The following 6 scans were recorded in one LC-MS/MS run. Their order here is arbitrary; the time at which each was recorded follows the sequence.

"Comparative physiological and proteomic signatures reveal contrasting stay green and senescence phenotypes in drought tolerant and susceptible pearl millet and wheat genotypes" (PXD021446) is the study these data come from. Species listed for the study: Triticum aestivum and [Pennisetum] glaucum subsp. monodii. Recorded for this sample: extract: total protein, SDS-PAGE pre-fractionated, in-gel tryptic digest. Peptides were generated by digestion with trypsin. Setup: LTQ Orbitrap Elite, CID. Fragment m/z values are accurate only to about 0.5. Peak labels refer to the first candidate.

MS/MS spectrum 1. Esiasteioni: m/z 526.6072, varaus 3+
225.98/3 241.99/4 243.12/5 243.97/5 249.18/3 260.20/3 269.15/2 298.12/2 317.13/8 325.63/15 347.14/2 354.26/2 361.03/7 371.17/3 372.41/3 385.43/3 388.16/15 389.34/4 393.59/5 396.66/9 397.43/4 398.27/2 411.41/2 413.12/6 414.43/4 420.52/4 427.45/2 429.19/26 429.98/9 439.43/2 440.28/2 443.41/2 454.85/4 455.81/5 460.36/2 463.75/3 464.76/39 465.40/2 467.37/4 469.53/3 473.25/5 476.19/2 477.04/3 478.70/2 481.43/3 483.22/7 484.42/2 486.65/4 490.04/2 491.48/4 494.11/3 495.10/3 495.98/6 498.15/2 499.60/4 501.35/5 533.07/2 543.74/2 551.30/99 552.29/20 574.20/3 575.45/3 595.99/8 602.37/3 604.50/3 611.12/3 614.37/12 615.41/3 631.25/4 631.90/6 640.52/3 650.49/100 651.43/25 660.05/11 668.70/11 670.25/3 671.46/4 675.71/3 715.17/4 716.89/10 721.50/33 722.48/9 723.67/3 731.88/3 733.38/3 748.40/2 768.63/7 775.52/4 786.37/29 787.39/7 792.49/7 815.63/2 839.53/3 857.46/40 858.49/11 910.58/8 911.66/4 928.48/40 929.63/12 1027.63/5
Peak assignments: y6 650.49, y5 551.30, b8 857.46, b9 928.48, b9^2+ 464.76, y7 721.50, b7 786.37, b8^2+ 429.19, y6 iso1 651.43, y5 iso1 552.29, y4 388.16, b5 614.37, b9 iso1 929.63, y13^2+ 668.70, b13^2+ 660.05, b8 iso1 858.49, y8^2+ 396.66, y7 iso1 722.48, y3 317.13, b7 iso1 787.39, y8 792.49, b10 1027.63, b4 501.35, y4 iso1 389.34, b6 671.46, y2 260.20, b5 iso1 615.41, b3-18 354.26
Possible peptides: {"IEEELGDAAVYAGLK": 0.99}
RT: 83.9 min

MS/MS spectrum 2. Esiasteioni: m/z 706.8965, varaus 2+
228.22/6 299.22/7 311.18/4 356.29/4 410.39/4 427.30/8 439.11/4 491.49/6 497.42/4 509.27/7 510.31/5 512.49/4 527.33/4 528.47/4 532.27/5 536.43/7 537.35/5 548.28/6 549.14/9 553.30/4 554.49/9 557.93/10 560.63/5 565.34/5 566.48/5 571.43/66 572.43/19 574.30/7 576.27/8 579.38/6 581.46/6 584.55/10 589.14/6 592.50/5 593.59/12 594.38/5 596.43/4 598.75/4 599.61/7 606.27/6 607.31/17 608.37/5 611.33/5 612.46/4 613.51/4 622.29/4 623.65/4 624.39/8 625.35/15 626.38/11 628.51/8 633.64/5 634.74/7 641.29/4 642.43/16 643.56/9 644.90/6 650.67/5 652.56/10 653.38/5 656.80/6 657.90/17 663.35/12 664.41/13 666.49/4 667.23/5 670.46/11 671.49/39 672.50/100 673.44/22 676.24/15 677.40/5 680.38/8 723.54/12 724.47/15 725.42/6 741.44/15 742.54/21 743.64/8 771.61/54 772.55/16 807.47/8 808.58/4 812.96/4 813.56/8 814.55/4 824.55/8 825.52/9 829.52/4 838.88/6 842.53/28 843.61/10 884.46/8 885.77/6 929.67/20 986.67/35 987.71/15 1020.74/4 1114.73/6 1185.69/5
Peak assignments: y6 672.50, y5 571.43, y7 771.61, y10 986.67, b9 or y8 842.53, y6 iso1 673.44, y9 929.67, y5 iso1 572.43, b7 642.43, y7 iso1 772.55, b7-17 625.35, b8-17 724.47, b8 741.44, y10 iso1 987.71, b8-18 723.54, y12^2+ 593.59, y11^2+ 557.93, y12-18^2+ 584.55, b9-17 825.52, y5-17 or b6-17 554.49, b7-18 624.39, b4 427.30, b3 299.22, y11 1114.73, b8-17 iso1 725.42, b2 228.22, y12 1185.69, b4-17 410.39
Possible peptides: {"LNAQGSAVTPVTVR": 0.99}
RT: 61.2 min

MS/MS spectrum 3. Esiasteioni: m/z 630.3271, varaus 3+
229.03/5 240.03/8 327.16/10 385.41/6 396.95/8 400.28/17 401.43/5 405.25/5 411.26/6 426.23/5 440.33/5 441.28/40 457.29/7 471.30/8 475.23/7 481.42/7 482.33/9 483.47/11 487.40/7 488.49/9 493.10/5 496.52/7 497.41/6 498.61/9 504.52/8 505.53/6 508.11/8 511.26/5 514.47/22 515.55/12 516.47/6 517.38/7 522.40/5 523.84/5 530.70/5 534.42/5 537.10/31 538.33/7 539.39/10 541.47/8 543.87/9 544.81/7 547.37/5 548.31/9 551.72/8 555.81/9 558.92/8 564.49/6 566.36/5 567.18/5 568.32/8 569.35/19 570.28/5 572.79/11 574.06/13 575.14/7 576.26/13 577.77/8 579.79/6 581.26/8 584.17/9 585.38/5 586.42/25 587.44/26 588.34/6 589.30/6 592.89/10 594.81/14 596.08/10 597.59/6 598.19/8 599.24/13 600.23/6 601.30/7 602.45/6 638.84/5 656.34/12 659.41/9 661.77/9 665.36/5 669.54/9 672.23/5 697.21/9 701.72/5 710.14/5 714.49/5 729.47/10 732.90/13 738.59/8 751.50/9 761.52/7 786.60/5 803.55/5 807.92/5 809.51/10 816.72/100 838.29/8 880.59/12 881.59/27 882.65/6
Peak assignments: y18^2+ 816.72, y9 881.59, y4 400.28, y12^2+ 576.26, y6 599.24, b10 or y19^2+ 880.59, y7 656.34, b9 809.51, a3 327.16, y14^2+ 661.77, y15^2+ 697.21, y5 471.30, b6 568.32, b8 738.59, y6 iso1 600.23, y9 iso1 882.65, y4 iso1 401.43, b4 426.23
Possible peptides: {"(+42.01)-SQPAAAAVAAQPQGQAPAGR": 0.99}
RT: 67.7 min

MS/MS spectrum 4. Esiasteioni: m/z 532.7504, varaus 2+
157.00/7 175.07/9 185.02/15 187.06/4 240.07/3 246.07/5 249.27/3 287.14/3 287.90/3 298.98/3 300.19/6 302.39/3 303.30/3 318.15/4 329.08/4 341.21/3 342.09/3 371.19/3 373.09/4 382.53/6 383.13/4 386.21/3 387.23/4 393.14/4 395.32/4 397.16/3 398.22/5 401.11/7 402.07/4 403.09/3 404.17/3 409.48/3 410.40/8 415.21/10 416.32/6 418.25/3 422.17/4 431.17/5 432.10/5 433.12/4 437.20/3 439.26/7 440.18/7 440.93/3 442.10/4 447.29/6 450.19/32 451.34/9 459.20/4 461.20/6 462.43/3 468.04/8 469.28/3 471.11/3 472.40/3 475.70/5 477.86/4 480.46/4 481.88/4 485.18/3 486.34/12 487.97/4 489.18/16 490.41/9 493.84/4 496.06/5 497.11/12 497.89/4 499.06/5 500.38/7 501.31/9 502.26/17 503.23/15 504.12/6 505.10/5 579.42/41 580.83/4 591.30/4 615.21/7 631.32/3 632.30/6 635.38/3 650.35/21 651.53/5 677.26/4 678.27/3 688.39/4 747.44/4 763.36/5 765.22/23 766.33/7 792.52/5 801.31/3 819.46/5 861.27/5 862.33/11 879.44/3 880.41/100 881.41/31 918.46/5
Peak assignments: y8 880.41, y5 579.42, y4 450.19, y8 iso1 881.41, y7 765.22, y6 650.35, b2 185.02, y9^2+ 497.11, b5 486.34, y8-18 862.33, b4 415.21, y4 iso1 451.34, b5-18 468.04, b6 615.21, y7 iso1 766.33, b3 300.19, y6-18 632.30, y6 iso1 651.53, b9 918.46, b8 819.46, a4 387.23, b4-18 397.16, b8-18 801.31
Possible peptides: {"AIDDAEGM(+15.99)VK": 0.99}
RT: 51.2 min

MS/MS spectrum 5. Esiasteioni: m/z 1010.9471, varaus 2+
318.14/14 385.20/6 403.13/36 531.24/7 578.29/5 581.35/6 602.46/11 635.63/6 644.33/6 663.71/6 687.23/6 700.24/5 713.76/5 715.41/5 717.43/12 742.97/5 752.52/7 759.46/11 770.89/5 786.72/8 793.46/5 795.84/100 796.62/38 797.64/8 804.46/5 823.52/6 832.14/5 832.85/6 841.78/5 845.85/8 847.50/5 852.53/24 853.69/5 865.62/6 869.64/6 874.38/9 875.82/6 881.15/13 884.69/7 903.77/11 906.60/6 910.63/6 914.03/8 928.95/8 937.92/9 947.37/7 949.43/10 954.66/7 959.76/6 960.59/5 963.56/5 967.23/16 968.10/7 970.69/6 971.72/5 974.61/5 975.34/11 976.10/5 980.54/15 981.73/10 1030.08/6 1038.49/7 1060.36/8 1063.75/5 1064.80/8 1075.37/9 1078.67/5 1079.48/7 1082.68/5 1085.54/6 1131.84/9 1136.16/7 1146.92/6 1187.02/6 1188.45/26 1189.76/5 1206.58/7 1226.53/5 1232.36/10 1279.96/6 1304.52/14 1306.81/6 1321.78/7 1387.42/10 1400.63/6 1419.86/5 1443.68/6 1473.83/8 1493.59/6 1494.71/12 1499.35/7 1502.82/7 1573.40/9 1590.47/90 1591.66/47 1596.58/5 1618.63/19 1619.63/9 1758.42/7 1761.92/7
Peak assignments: y15^2+ 795.84, y15 1590.47, y15 iso1 1591.66, y4 403.13, y11-18 1188.45, y16^2+ 852.53, b15 1618.63, b12 1304.52, b3 318.14, y17^2+ 881.15, y7 717.43, y6 602.46, b15 iso1 1619.63, y10-18 1060.36, y5 531.24, y9 947.37, y11 1206.58, y4-18 385.20, y14 1493.59
Possible peptides: {"IFGLPGDDQMDDDAKPSAE": 0.99}
RT: 89.9 min

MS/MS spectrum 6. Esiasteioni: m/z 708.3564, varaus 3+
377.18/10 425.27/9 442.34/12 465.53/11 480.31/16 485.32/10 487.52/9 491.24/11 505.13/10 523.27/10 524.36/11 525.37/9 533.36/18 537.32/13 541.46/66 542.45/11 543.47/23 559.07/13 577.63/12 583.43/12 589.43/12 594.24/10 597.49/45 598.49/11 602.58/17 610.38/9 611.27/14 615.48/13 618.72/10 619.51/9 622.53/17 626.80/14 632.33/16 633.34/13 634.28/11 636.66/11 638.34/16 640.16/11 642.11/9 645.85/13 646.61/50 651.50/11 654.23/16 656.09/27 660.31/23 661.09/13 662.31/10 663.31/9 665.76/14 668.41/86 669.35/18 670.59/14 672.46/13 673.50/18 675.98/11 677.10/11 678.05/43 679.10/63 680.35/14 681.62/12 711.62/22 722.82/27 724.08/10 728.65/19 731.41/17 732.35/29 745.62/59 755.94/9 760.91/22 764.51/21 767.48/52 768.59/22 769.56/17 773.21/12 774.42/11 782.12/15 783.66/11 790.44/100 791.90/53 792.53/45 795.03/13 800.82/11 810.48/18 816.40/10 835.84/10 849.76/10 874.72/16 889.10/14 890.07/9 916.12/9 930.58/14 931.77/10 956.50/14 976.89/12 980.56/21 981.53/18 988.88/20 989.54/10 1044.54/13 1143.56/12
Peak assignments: y6 668.41, b5 541.46, b13^2+ 679.10, y15^2+ 791.90, y7 767.48, b12^2+ or y5 597.49, y7 iso1 768.59, b10 980.56, b14^2+ 728.65, y6 iso1 669.35, b6 638.34, y8 930.58, y9 1044.54, y10 1143.56, b4 442.34, b5-17 524.36, b5 iso1 542.45, y8 iso1 931.77, y3 425.27
Possible peptides: {"VIDNVPADGVVNYVAGDMFK": 0.99}
RT: 100.0 min